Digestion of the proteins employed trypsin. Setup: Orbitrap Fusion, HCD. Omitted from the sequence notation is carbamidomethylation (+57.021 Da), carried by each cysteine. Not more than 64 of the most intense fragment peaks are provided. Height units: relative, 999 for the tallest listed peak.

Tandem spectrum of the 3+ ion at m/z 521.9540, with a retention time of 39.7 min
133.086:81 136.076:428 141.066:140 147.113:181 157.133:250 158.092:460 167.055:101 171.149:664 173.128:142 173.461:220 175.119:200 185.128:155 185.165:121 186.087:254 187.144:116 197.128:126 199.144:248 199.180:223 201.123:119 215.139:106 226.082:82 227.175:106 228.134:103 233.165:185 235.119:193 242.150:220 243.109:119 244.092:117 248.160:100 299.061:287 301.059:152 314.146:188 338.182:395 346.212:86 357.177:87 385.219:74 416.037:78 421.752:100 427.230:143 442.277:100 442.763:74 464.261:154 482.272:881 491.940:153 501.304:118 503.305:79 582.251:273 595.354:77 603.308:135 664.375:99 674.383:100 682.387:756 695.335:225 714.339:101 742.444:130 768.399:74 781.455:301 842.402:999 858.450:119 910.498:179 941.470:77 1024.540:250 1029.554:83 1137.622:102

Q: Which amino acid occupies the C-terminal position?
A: K, that is, lysine.

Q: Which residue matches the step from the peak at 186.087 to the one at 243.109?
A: The gap comes to 57.022. The residue that fits is glycine (G), residue mass 57.021.

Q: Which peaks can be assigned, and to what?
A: y1 147.113, a2 158.092, b2 186.087, b3-NH3 226.082, internal GAI 242.150, b3 243.109, y2 248.160, b4 314.146, internal INE 357.177, y3 385.219, b5 427.230, y4-H2O 464.261, y4 482.272, y5 595.354, y6-H2O 664.375, y6 682.387, y7 781.455, y8 910.498, y9 1024.540, y10 1137.622

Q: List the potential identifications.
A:
- NAGAIINEVSLPHTK (high, 99%)
Apparently also in the isolation window: VVFIEDYR (2+), giving y1 175.119, b2 199.144, y2 338.182, b3 346.212, y4 582.251, y5 695.335, y6 842.402, y7 941.470